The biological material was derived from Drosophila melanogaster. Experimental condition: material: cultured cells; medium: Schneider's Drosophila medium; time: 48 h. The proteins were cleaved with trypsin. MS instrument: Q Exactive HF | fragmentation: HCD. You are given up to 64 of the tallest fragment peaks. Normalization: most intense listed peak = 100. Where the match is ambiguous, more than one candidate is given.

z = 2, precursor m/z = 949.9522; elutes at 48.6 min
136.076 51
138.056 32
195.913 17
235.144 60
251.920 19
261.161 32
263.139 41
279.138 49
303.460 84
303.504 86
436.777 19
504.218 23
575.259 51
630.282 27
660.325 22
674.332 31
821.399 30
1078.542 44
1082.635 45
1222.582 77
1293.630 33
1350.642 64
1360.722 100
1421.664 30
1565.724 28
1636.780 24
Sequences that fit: {"YVAGSAGAGSGSLFVANHAY": "99%"}
Formula: C85H123N23O27
Cleavages seen: 11 of 19
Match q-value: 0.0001
Residues the ladder does not order: Y1-V2, G4-S5, G9-S10, G11-L13, N17-Y20
Fragment matches: 136.076: imm Y, 235.144: a2, 261.161: int LF, 263.139: b2, 504.218: y4, 575.259: y5, 674.332: y6, 821.399: y7, 1078.542: y10, 1222.582: y12, 1293.630: y13, 1350.642: y14, 1421.664: y15, 1565.724: y17, 1636.780: y18